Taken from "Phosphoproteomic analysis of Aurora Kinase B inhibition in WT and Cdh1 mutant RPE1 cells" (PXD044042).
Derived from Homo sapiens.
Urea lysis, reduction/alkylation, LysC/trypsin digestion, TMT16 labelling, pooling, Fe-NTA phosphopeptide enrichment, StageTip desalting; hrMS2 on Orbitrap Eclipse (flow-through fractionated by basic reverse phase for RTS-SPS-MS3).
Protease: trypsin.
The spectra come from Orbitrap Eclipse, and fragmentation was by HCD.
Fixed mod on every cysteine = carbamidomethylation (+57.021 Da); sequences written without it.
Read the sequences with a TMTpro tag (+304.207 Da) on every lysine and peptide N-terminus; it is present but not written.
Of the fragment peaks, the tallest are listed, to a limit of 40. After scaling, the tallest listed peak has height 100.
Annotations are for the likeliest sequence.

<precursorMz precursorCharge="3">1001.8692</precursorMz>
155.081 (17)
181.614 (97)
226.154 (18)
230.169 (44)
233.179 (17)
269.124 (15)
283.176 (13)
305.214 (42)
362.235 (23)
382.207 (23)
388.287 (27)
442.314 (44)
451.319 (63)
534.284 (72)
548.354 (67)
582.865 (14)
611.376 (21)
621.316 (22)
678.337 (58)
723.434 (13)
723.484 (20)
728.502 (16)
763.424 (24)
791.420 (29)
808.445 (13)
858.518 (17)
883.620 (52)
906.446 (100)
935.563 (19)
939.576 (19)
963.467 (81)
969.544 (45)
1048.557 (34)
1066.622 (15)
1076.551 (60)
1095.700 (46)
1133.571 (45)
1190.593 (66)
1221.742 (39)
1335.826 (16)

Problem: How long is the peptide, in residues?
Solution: 22 residues.

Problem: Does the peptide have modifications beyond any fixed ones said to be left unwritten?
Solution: Yes, namely phosphorylation on S18.

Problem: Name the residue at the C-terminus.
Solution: K (lysine).

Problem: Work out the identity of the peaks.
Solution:
m/z 451.319: y1 +K
m/z 883.620: y2 +K
m/z 442.314: y2^2
m/z 1095.700: y4 +PD
m/z 548.354: y4^2
m/z 362.235: b1 +G
m/z 534.284: b3 +GD
m/z 621.316: b4 +S
m/z 678.337: b5 +G
m/z 791.420: b6 +L
m/z 906.446: b7 +D
m/z 963.467: b8 +G
m/z 1076.551: b9 +L
m/z 1133.571: b10 +G
m/z 1190.593: b11 +G
m/z 582.865: y5-H3PO4^2
m/z 1221.742: y6-H3PO4
m/z 611.376: y6-H3PO4^2
m/z 858.518: y11-H3PO4^2
m/z 763.424: a6
m/z 1048.557: a9
m/z 155.081: internal GP
m/z 269.124: internal GGPG
m/z 382.207: internal PGVQ
m/z 305.214: tag ion

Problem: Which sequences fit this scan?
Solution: GGDSGLDGLGGPGVQLGS[+79.9663]PDKK
Probability correct: 99%

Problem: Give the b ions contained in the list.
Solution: b1, b3, b4, b5, b6, b7, b8, b9, b10 and b11.